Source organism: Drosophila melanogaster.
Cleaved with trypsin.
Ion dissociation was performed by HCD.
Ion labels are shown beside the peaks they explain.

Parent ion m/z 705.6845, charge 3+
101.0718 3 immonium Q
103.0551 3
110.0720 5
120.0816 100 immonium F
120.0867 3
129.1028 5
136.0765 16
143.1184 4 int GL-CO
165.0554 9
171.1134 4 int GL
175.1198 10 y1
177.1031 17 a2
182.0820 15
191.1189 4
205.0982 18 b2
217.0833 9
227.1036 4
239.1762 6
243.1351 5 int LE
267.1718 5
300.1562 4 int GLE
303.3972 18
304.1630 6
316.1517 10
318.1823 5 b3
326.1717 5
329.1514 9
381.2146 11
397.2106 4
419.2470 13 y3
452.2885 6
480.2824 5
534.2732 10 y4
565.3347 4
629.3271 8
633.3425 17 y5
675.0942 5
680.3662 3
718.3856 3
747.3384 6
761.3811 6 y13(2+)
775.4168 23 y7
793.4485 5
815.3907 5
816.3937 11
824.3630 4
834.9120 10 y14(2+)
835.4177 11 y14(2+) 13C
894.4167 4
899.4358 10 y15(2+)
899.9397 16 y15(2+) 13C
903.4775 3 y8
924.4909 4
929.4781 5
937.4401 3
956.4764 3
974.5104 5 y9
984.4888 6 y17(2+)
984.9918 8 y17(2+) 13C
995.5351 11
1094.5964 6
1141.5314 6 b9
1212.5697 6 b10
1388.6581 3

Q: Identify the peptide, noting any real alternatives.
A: FGLEFFREDAQAAVDLMR - high